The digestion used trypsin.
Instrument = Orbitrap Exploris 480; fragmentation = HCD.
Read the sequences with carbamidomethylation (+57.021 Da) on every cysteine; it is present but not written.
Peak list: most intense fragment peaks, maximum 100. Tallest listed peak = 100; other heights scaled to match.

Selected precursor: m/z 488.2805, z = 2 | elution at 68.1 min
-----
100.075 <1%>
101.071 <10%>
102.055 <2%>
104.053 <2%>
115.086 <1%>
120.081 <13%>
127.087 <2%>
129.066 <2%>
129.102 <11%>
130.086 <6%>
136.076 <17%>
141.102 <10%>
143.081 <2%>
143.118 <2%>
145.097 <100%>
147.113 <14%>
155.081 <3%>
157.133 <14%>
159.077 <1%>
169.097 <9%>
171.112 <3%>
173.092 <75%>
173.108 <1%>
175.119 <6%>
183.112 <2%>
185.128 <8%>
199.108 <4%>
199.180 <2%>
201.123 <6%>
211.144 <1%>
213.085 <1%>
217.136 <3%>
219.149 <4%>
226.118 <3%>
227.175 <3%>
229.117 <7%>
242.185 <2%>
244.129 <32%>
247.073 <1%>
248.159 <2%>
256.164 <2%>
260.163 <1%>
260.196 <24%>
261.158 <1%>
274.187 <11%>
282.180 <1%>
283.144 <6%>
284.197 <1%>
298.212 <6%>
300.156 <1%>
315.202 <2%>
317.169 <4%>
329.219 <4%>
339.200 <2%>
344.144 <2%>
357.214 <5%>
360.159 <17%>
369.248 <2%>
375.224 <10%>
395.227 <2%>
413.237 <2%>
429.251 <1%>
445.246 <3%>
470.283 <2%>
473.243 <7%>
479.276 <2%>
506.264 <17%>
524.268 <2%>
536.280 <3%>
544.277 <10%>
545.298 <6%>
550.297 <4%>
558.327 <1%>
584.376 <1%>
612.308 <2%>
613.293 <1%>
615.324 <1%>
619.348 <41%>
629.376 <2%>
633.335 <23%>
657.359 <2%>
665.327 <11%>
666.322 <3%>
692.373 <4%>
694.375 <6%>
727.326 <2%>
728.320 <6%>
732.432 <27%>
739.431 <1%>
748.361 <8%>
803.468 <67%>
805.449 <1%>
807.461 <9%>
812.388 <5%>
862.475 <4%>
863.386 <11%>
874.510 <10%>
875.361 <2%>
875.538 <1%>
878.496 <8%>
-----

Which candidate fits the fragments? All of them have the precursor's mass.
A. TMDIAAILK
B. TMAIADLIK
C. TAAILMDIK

Option C, TAAILMDIK. Matched b and y ions: 3 for A, 3 for B and 11 for C.

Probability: 99%
Fragment assignments: 147.113 -> y1, 260.196 -> y2, 375.224 -> y3, 506.264 -> y4, 619.348 -> y5, 732.432 -> y6, 803.468 -> y7, 874.510 -> y8, 173.092 -> b2, 244.129 -> b3, 357.214 -> b4, 129.102 -> y1-H2O, 130.086 -> y1-NH3, 242.185 -> y2-H2O, 155.081 -> b2-H2O, 226.118 -> b3-H2O, 339.200 -> b4-H2O, 145.097 -> a2, 329.219 -> a4, 479.276 -> p-H2O++, 115.086 -> internal AA-CO, 143.081 -> internal AA, 157.133 -> internal AI-CO, 185.128 -> internal AI, 199.180 -> internal IL-CO, 227.175 -> internal IL, 247.073 -> internal MD, 256.164 -> internal AAI, 298.212 -> internal AIL, 360.159 -> internal LMD, 369.248 -> internal AAIL, 429.251 -> internal AILM, 473.243 -> internal ILMD, 104.053 -> imm(M)
Likely also present: IDDPFDVR, charge 2, m/z 488.74; its peaks: 175.119 -> y1, 229.117 -> b2, 274.187 -> y2, 344.144 -> b3, 536.280 -> y4, 633.335 -> y5, 748.361 -> y6, 863.386 -> y7